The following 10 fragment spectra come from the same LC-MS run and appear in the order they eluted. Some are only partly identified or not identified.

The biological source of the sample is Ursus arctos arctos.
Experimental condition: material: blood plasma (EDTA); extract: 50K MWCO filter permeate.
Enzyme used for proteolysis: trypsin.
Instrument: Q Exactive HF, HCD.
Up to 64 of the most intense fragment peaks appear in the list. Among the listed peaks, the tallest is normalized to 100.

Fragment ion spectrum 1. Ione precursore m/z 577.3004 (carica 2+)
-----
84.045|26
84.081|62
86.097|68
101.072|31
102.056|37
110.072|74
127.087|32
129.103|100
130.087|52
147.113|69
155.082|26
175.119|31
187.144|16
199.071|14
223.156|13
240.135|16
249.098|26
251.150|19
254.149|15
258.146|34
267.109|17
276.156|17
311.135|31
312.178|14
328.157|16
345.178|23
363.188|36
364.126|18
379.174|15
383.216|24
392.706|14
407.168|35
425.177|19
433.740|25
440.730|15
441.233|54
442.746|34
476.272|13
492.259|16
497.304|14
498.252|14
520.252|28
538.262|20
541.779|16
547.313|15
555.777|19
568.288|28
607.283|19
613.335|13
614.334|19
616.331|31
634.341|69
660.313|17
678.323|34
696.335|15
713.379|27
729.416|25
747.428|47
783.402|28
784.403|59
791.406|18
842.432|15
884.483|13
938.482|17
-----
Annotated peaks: 147.113: y1, 276.156: y2, 363.188: y3, 476.272: y4, 547.313: y5, 634.341: y6, 747.428: y7, 884.483: y8, 442.746: y8²⁺, 541.779: y10²⁺, 407.168: b4, 520.252: b5, 607.283: b6, 678.323: b7, 791.406: b8, 129.103: y1-H2O, 130.087: y1-NH3, 258.146: y2-H2O, 345.178: y3-H2O, 616.331: y6-H2O, 729.416: y7-H2O, 433.740: y8-H2O²⁺, 660.313: b7-H2O, 379.174: a4, 492.259: a5, 568.288: precursor-H2O²⁺, 199.071: int(S(-h2o)E), 223.156: int(HL-CO), 249.098: int(EH-H2O), 251.150: int(HL), 267.109: int(EH), 84.045: imm E-H2O, 84.081: imm K-NH3, 86.097: imm L/I, 102.056: imm E, 110.072: imm H
Rank 1: AS(-h2o)EHLSALSEK
ID confidence: likely, 70%
Next best: ASE(-h2o)HLSALSEK - long shot, 15%
Protein: Apolipoprotein A-I (APOA1, A0A452S0P0) | Location: 219-229

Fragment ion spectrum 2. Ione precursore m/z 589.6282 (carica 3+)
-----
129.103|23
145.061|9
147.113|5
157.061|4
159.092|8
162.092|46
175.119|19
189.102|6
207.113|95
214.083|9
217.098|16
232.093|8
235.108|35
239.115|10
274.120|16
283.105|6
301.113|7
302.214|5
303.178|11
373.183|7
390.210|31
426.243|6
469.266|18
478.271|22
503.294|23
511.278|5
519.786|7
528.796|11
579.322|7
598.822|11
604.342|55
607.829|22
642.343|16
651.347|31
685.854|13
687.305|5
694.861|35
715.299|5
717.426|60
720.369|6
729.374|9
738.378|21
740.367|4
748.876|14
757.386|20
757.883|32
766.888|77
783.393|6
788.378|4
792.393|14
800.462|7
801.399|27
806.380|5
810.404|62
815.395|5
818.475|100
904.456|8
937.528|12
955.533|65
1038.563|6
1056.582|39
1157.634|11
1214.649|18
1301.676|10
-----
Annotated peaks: 175.119: y1, 303.178: y3, 390.210: y4, 503.294: y5, 604.342: y6, 717.426: y7, 818.475: y8, 955.533: y9, 478.271: y9²⁺, 1056.582: y10, 528.796: y10²⁺, 1157.634: y11, 579.322: y11²⁺, 1214.649: y12, 607.829: y12²⁺, 1301.676: y13, 651.347: y13²⁺, 694.861: y14²⁺, 738.378: y15²⁺, 766.888: y16²⁺, 810.404: y17²⁺, 235.108: b2, 373.183: y4-NH3, 800.462: y8-H2O, 937.528: y9-H2O, 469.266: y9-H2O²⁺, 1038.563: y10-H2O, 519.786: y10-H2O²⁺, 598.822: y12-H2O²⁺, 642.343: y13-H2O²⁺, 685.854: y14-H2O²⁺, 729.374: y15-H2O²⁺, 757.883: y16-H2O²⁺, 801.399: y17-H2O²⁺, 217.098: b2-H2O, 274.120: b3-H2O, 207.113: a2, 145.061: int(SG), 214.083: int(SGS-H2O), 232.093: int(SGS), 239.115: int(TH)
Rank 1: FSGSSSGTTHTLTISGAR
ID confidence: likely, 75%
Next best: anything else - long shot, 25%

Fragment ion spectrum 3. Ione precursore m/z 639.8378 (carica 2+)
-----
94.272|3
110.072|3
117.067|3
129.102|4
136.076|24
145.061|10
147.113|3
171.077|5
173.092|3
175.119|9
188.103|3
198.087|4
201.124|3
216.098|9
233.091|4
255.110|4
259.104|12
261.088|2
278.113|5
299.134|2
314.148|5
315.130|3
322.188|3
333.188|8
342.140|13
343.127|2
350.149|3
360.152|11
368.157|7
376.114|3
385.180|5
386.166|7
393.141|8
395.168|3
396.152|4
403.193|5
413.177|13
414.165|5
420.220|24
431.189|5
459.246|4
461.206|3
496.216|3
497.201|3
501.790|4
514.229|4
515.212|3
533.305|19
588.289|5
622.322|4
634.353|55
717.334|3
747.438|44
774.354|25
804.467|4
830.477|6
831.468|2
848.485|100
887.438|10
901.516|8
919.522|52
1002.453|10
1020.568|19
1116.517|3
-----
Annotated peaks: 175.119: y1, 333.188: y3, 420.220: y4, 533.305: y5, 634.353: y6, 747.438: y7, 848.485: y8, 919.522: y9, 1020.568: y10, 145.061: b2, 259.104: b3, 360.152: b4, 431.189: b5, 403.193: y4-NH3, 830.477: y8-H2O, 901.516: y9-H2O, 342.140: b4-H2O, 343.127: b4-NH3, 413.177: b5-H2O, 414.165: b5-NH3, 514.229: b6-H2O, 515.212: b6-NH3, 117.067: a2, 173.092: int(TA), 188.103: int(NT-CO), 198.087: int(NT-H2O), 201.124: int(IS), 216.098: int(NT)
Rank 1: SGNTATLTISGTR
ID confidence: near certain, 99%
Next best: none
Mods: none | Monoisotopic mass: 1277.6575 Da | Protein: Ig-like domain-containing protein (A0A452SXD3) | Location: 121-133

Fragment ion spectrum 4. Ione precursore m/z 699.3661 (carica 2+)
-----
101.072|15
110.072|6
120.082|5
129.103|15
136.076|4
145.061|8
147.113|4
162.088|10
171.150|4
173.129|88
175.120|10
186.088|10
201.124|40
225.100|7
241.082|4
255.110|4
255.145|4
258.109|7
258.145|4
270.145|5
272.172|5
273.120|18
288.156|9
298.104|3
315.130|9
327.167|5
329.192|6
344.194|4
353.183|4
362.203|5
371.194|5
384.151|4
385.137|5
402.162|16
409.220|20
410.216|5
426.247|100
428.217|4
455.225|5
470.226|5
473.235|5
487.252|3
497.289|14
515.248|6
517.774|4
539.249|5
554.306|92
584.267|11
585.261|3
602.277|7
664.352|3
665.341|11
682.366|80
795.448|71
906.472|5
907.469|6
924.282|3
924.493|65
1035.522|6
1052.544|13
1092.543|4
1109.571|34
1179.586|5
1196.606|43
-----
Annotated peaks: 175.120: y1, 272.172: y2, 329.192: y3, 426.247: y4, 497.289: y5, 554.306: y6, 682.366: y7, 795.448: y8, 924.493: y9, 1052.544: y10, 1109.571: y11, 1196.606: y12, 201.124: b2, 288.156: b3, 473.235: b5, 602.277: b6, 255.145: y2-NH3, 409.220: y4-NH3, 665.341: y7-NH3, 907.469: y9-NH3, 1035.522: y10-NH3, 517.774: y10-H2O²⁺, 1092.543: y11-NH3, 1179.586: y12-NH3, 270.145: b3-H2O, 327.167: b4-H2O, 455.225: b5-H2O, 584.267: b6-H2O, 173.129: a2, 145.061: int(SG), 186.088: int(GQ), 255.110: int(SGQ-H2O), 258.109: int(QE), 258.145: int(LSG), 273.120: int(SGQ), 315.130: int(GQE), 353.183: int(QEL-H2O), 371.194: int(QEL), 402.162: int(SGQE), 428.217: int(GQEL), 101.072: imm Q
Rank 1: SLSGQELQGAPGPR isolated at M+1
ID confidence: near certain, 99%
Next best: none
Mods: none | Monoisotopic mass: 1395.7106 Da | Protein: Cell growth regulator with EF hand domain protein 1 (CGREF1, A0A452QRC5) | Location: 170-183

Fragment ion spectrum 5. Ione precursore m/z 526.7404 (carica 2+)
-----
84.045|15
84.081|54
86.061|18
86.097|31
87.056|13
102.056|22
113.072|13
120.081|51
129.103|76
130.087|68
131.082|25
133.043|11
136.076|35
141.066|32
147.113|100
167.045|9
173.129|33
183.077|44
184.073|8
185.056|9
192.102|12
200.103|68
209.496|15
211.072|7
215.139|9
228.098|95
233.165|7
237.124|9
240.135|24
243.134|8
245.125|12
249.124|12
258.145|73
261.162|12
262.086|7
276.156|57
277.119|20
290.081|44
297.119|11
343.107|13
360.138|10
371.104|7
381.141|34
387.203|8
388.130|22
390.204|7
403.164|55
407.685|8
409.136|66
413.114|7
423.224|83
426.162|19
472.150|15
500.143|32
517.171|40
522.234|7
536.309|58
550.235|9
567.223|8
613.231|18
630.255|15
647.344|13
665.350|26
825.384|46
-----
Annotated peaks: 147.113: y1, 276.156: y2, 423.224: y3, 536.309: y4, 665.350: y5, 825.384: y6, 228.098: b2, 388.130: b3, 517.171: b4, 630.255: b5, 129.103: y1-H2O, 130.087: y1-NH3, 258.145: y2-H2O, 647.344: y5-H2O, 211.072: b2-NH3, 371.104: b3-NH3, 500.143: b4-NH3, 613.231: b5-NH3, 86.061: a1, 200.103: a2, 360.138: a3, 215.139: int(EL-CO), 233.165: int(LF-CO), 243.134: int(EL), 249.124: int(FE-CO), 261.162: int(LF), 262.086: int(C(cam)E-CO), 277.119: int(FE), 290.081: int(C(cam)E), 390.204: int(ELF), 403.164: int(C(cam)EL), 550.235: int(C(cam)ELF), 84.045: imm E-H2O, 84.081: imm K-NH3, 86.097: imm L/I, 87.056: imm N, 102.056: imm E, 120.081: imm F, 133.043: imm C(cam)
Rank 1: (+26)-SNC(cam)ELFEK
ID confidence: very likely, 85%
Next best: anything else - long shot, 15%
Mods: an acetaldehyde adduct on the N-terminus and carbamidomethylation on C3 | Monoisotopic mass: 1051.4644 Da

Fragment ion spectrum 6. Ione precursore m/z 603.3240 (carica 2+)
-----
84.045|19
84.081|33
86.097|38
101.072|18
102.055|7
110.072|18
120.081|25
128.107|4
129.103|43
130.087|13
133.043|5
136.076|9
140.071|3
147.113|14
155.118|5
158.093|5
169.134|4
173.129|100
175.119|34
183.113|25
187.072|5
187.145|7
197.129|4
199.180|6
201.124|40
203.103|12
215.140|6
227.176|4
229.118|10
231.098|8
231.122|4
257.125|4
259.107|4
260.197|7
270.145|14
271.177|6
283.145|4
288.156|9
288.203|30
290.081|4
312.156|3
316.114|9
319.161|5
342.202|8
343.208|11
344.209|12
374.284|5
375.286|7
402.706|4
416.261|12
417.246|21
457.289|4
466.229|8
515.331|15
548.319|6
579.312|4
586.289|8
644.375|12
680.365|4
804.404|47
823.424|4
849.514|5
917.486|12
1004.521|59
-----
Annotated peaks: 175.119: y1, 288.203: y2, 416.261: y4, 515.331: y5, 644.375: y6, 804.404: y7, 402.706: y7²⁺, 917.486: y8, 1004.521: y9, 201.124: b2, 288.156: b3, 158.093: y1-NH3, 271.177: y2-NH3, 183.113: b2-H2O, 270.145: b3-H2O, 173.129: a2, 229.118: int(EV), 290.081: int(C(cam)E), 84.045: imm E-H2O, 86.097: imm L/I, 102.055: imm E, 133.043: imm C(cam)
Rank 1: TVSIC(cam)EVGAIR isolated at M+1
ID confidence: near certain, 99%
Next best: none
Mods: carbamidomethylation on C5 | Monoisotopic mass: 1203.6282 Da

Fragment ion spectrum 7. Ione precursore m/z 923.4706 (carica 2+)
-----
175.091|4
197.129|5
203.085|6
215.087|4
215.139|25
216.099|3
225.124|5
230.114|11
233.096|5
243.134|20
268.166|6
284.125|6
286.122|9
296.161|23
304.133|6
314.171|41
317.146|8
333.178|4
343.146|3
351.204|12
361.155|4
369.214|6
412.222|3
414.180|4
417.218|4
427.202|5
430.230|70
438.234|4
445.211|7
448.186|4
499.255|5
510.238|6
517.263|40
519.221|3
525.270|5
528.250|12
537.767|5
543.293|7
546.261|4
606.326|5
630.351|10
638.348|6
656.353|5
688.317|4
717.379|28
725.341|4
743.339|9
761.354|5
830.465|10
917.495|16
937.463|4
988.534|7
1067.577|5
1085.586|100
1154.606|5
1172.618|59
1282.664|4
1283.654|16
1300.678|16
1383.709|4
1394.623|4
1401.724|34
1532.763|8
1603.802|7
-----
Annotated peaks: 333.178: y3, 430.230: y4, 517.263: y5, 630.351: y6, 717.379: y7, 830.465: y8, 917.495: y9, 988.534: y10, 1085.586: y11, 543.293: y11²⁺, 1172.618: y12, 1300.678: y13, 1401.724: y14, 1532.763: y15, 1603.802: y16, 243.134: b2, 314.171: b3, 445.211: b4, 546.261: b5, 761.354: b7, 412.222: y4-H2O, 499.255: y5-H2O, 1067.577: y11-H2O, 1154.606: y12-H2O, 1282.664: y13-H2O, 1283.654: y13-NH3, 1383.709: y14-H2O, 225.124: b2-H2O, 296.161: b3-H2O, 427.202: b4-H2O, 528.250: b5-H2O, 743.339: b7-H2O, 215.139: a2, 417.218: a4, 175.091: int(AM-CO), 203.085: int(AM), 215.087: int(MT-H2O), 216.099: int(QS), 230.114: int(TQ), 233.096: int(MT), 284.125: int(PGE), 286.122: int(AMT-H2O), 304.133: int(AMT), 317.146: int(TQS), 343.146: int(MTQ-H2O), 361.155: int(MTQ), 369.214: int(PASL), 448.186: int(MTQS)
Rank 1: EIAMTQSPASLSLSPGEK
ID confidence: likely, 75%
Next best: anything else - long shot, 25%

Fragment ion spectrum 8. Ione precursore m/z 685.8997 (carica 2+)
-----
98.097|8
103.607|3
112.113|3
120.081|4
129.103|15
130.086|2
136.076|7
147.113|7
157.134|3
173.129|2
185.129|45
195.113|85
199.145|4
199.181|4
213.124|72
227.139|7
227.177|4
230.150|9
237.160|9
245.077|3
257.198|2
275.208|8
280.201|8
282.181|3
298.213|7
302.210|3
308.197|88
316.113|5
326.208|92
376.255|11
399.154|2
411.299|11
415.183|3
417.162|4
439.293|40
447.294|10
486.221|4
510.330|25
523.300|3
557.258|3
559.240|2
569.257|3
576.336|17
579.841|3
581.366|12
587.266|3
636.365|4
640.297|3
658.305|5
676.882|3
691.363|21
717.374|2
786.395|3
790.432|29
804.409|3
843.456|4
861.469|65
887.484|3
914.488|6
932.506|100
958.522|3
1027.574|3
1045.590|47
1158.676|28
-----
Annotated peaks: 147.113: y1, 275.208: y2, 376.255: y3, 447.294: y4, 576.336: y5, 691.363: y6, 790.432: y7, 861.469: y8, 932.506: y9, 1045.590: y10, 523.300: y10²⁺, 1158.676: y11, 579.841: y11²⁺, 213.124: b2, 326.208: b3, 439.293: b4, 510.330: b5, 581.366: b6, 129.103: y1-H2O, 130.086: y1-NH3, 257.198: y2-H2O, 843.456: y8-H2O, 914.488: y9-H2O, 1027.574: y10-H2O, 195.113: b2-H2O, 308.197: b3-H2O, 98.097: a1, 185.129: a2, 298.213: a3, 411.299: a4, 199.181: int(LL-CO), 227.177: int(LL), 230.150: int(TK), 245.077: int(DE), 316.113: int(DEA), 415.183: int(AVDE), 417.162: int(DEAT)
Rank 1: (+26)-VSLLAAVDEATKK
ID confidence: very likely, 85%
Next best: anything else - long shot, 15%
Mods: an acetaldehyde adduct on the N-terminus | Monoisotopic mass: 1369.7817 Da | Protein: Apolipoprotein A-I (APOA1, A0A452S0P0) | Location: 250-262

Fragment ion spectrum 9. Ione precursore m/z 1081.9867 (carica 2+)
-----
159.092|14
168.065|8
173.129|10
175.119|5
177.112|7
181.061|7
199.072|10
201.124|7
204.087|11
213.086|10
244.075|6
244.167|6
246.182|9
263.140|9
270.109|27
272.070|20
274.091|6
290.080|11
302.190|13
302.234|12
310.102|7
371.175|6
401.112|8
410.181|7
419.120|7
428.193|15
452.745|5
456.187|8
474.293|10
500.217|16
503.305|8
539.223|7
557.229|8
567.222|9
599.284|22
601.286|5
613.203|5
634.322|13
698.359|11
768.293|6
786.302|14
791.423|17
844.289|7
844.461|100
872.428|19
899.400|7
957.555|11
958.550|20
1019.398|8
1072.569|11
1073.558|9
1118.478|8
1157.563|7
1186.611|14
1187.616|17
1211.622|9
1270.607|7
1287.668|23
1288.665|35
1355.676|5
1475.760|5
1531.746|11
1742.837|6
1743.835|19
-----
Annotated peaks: 246.182: y2, 474.293: y4, 634.322: y5, 844.461: y7, 957.555: y8, 1072.569: y9, 1186.611: y10, 1287.668: y11, 1742.837: y15, 290.080: b2, 419.120: b3, 272.070: b2-H2O, 401.112: b3-H2O, 270.109: int(PDG), 371.175: int(PLC(cam)), 456.187: int(PDGW), 500.217: int(PLC(cam)E), 599.284: int(PLC(cam)EV), 159.092: imm W, 958.550: y8 isotope, 1187.616: y10 isotope, 1288.665: y11 isotope, 1743.835: y15 isotope
Rank 1: EC(cam)EPDGWTNDIPLC(cam)EVVK isolated at M+2
ID confidence: very likely, 95%
Next best: none
Mods: carbamidomethylation on C2 and carbamidomethylation on C14 | Monoisotopic mass: 2159.9504 Da

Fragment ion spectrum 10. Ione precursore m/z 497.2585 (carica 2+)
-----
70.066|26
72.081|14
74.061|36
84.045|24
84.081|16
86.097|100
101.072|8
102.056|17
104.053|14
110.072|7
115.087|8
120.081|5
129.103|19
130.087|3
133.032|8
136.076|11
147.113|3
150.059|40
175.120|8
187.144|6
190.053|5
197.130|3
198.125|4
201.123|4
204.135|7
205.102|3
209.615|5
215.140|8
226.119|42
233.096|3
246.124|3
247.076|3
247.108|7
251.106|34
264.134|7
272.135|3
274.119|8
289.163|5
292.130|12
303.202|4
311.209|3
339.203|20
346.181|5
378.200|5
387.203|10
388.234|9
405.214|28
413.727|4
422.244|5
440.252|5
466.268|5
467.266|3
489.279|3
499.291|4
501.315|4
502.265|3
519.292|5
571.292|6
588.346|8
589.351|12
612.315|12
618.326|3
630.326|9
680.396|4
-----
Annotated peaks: 150.059: y1, 251.106: y2, 292.130: b2, 405.214: b3, 502.265: b4, 630.326: b5, 233.096: y2-H2O, 346.181: y3-H2O, 571.292: y5-H2O, 274.119: b2-H2O, 387.203: b3-H2O, 612.315: b5-H2O, 101.072: a1, 264.134: a2, 187.144: int(LT-CO), 197.130: int(LT-H2O), 198.125: int(PQ-CO), 215.140: int(LT), 226.119: int(PQ), 339.203: int(LPQ), 440.252: int(PQLT), 70.066: imm P, 74.061: imm T, 84.045: imm Q-NH3, 86.097: imm L/I, 104.053: imm M, 136.076: imm Y
Rank 1: QYLPQLTM
ID confidence: near certain, 99%
Next best: none
Mods: none | Monoisotopic mass: 992.5001 Da